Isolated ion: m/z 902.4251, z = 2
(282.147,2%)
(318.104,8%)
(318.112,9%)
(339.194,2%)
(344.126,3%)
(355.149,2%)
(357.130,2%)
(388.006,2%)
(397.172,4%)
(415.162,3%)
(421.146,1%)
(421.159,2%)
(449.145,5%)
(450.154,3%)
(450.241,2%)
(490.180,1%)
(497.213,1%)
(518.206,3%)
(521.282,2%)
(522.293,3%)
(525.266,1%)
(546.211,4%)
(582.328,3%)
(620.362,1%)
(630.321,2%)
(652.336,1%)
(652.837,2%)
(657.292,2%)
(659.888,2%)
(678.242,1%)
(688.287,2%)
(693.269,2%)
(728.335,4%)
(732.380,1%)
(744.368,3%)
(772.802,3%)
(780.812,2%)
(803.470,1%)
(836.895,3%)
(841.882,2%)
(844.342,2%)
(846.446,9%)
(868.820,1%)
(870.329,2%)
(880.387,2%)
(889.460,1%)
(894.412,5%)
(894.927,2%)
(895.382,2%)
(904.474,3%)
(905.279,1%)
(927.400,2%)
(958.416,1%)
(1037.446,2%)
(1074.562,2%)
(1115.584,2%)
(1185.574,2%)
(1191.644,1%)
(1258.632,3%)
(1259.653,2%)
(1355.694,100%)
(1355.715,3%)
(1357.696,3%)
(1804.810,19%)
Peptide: MDAMPPSDLPEVAFAGR
Probability: 0.99
Close rivals: none close
Mods: none
Calculated monoisotopic mass: 1802.8331 Da
Share of listed intensity explained: 57%
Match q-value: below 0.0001
Taxon: Caulobacter vibrioides
Residues whose order the peaks leave open: D2-A3, P6-S7, D8-L9, P10-E11, F14-R17
Explained peaks:
* 282.147 = int(PPS)
* 318.112 = b3+
* 397.172 = int(PPSD)
* 415.162 = int(DAMP)
* 421.159 = a4+
* 449.145 = b4+
* 450.241 = y4+
* 518.206 = a5+
* 521.282 = y5+
* 546.211 = b5+
* 620.362 = y6+
* 732.380 = y7-NH3+
* 836.895 = y16++
* 846.446 = y8+
* 958.416 = b9+
* 1037.446 = b10-H2O+
* 1074.562 = y10+
* 1258.632 = y12+
* 1355.694 = y13+

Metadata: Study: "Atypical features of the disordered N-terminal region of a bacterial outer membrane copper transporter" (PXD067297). The sample derives from Caulobacter vibrioides NA1000. Proteolytic enzyme: trypsin. Note that the instrument was timsTOF Pro.